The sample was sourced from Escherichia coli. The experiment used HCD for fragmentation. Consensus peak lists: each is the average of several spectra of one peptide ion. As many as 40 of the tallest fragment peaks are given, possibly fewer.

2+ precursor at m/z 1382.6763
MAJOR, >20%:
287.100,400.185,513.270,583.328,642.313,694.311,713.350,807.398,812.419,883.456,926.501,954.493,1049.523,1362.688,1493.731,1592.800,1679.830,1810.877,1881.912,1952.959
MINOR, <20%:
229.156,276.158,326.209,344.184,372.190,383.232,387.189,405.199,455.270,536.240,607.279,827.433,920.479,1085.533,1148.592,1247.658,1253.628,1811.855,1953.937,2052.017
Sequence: (carb)-DQIIEAVAAMSVMDVVELISAMEEK
Conf.: 0.99
Runners-up: nothing close
Mods: carbamylation on the N-terminus | Molecular formula: C117H198N28O42S3 | Intensity explained: 92% | Bond coverage: 22 of 24 | From protein: Large ribosomal subunit protein bL12 (rplL, P0A7K2) | Protein positions: 6-30 | Taxon: Escherichia coli | Residues the ladder does not order: D1-Q2, E24-K25
Peak identities:
276.16 → y2
287.10 → b2
372.19 → a3
387.19 → y3-18
400.19 → b3
405.20 → y3
513.27 → b4
536.24 → y4
607.28 → y5
642.31 → b5
694.31 → y6
713.35 → b6
807.40 → y7
812.42 → b7
883.46 → b8
920.48 → y8
926.50 → a9
954.49 → b9
1049.52 → y9
1085.53 → b10
1148.59 → y10
1247.66 → y11
1253.63 → b12-18
1362.69 → y12
1493.73 → y13
1592.80 → y14
1679.83 → y15
1810.88 → y16
1811.86 → y16 13C
1881.91 → y17
1952.96 → y18
1953.94 → y18 13C
2052.02 → y19